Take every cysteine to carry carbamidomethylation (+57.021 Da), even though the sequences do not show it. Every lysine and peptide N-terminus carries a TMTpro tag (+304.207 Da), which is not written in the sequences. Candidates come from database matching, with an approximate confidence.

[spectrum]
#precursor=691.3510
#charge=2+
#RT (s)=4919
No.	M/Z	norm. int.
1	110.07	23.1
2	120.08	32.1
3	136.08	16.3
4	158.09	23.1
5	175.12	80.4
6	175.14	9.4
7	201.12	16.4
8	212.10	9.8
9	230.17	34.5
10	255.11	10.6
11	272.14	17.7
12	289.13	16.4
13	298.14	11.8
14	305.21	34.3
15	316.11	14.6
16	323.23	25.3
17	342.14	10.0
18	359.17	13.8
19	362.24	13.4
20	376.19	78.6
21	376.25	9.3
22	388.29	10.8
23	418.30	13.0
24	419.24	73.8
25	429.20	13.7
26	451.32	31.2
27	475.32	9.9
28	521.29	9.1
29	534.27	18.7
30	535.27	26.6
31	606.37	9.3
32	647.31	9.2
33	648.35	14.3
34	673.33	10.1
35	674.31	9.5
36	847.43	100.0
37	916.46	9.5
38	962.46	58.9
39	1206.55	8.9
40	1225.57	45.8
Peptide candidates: {"DN(deam)LAEDIMR": "near certain, 99%"}
Chemical formula: C51[13C]7H97N13[15N]2O21S
Monoisotopic mass: 1380.6880 Da
Explained intensity: 50%
Backbone bonds with an ion: 6 of 8
Protein match: Vimentin (Vim, P20152)
Residues: 176-184
Measured neutral mass: 1380.687 Da
Order taken from the database: A4-E5, I7-M8
Annotated peaks: 175.12: y1+, 419.24: y3+, 534.27: y4+, 847.43: y7+, 962.46: y8+, 535.27: b2+, 648.35: b3+, 158.09: y1-NH3+, 289.13: y2-NH3+, 359.17: y6-NH3++, 316.11: int(AED), 429.20: int(N(deam)LAE), 305.21: intact tag

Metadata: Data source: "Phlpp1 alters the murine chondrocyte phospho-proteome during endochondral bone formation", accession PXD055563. Sample organism: Mus musculus. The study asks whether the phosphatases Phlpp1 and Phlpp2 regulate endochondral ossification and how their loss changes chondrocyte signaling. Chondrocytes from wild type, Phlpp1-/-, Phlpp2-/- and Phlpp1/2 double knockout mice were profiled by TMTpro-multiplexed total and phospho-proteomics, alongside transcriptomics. Digest: trypsin. The instrument was Orbitrap Fusion Lumos.